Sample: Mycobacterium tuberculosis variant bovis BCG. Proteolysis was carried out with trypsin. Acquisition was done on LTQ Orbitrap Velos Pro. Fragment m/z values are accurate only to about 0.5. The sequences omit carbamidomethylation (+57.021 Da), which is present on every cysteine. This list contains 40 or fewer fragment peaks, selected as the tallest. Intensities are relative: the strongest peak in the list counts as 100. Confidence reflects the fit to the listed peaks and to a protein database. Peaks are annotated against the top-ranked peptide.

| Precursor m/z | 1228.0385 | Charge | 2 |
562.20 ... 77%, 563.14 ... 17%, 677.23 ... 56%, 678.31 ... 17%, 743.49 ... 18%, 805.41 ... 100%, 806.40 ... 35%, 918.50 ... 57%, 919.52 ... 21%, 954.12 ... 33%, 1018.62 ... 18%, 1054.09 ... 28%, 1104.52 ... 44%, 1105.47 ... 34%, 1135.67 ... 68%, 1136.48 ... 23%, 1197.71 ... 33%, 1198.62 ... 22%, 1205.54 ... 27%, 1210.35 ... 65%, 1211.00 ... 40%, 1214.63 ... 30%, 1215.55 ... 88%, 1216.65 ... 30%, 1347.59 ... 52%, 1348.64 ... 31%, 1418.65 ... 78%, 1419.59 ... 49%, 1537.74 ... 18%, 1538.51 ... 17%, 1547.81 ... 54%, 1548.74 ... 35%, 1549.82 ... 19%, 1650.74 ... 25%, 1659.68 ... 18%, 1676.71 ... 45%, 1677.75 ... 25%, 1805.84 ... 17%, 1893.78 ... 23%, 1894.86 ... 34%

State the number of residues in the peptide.
Residues: 21.

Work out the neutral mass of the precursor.
Neutral mass = 2 × (m/z − 1.00728) = 2454.062 Da.

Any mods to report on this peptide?
No, none to report.

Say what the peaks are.
| m/z | ion |
|---|---|
| 805.41 | y7 |
| 1418.65 | y12 |
| 562.20 | y5 |
| 1135.67 | y19^2 |
| 918.50 | y8 |
| 677.23 | y6 |
| 1547.81 | y13 |
| 1347.59 | y11 |
| 1419.59 | y12 13C |
| 1676.71 | y14 |
| 1104.52 | y9 |
| 1548.74 | y13 13C |
| 806.40 | y7 13C |
| 1105.47 | y9 13C |
| 954.12 | y16^2 |
| 1348.64 | y11 13C |
| 1054.09 | y18^2 |
| 1205.54 | b11-H2O |
| 1677.75 | y14 13C |
| 1650.74 | b14 |
| 1893.78 | b16 |
| 919.52 | y8 13C |
| 1659.68 | y14-NH3 |
| 1018.62 | y17^2 |
| 1537.74 | b13 |
| 1805.84 | y15 |
| 678.31 | y6 13C |
| 563.14 | y5 13C |

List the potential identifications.
GQYAETEEEADQWLKDNDSAR - firm, 99%

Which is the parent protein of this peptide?
Succinate dehydrogenase flavoprotein subunit (CAB90_00283, A0A2I7W3C4), residues 294 to 314; number of other genes with the same peptide: 3.